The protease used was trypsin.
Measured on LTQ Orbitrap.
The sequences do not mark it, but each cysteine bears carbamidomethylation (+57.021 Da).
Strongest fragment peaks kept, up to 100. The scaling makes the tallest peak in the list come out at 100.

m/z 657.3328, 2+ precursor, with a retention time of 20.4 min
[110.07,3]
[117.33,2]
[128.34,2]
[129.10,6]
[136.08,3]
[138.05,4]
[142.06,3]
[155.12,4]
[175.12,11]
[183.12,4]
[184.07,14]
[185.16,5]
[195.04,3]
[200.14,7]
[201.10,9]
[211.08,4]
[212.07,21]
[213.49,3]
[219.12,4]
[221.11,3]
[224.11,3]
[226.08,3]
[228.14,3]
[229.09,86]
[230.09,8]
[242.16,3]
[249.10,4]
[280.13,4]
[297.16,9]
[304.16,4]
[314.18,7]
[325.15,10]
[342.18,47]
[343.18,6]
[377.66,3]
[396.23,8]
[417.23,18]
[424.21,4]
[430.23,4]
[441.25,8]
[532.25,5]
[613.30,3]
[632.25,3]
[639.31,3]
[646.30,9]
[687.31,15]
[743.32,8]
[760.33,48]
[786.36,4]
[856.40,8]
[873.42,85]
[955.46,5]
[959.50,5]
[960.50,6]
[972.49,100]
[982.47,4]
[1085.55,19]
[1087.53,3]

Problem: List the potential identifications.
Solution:
* NNIVINNDQNR: 99%

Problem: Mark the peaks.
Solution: 972.49 y8+ | 229.09 b2+ | 873.42 y7+ | 760.33 y6+ | 342.18 b3+ | 212.07 b2-NH3+ | 417.23 y3+ | 175.12 y1+ | 325.15 b3-NH3+ | 201.10 a2+ | 646.30 y5+ | 743.32 y6-NH3+ | 856.40 y7-NH3+ | 441.25 b4+ | 314.18 a3+ | 200.14 internal-NI-CO | 955.46 y8-NH3+ | 532.25 y4+ | 424.21 b4-NH3+ | 211.08 b2-H2O+ | 228.14 internal-NI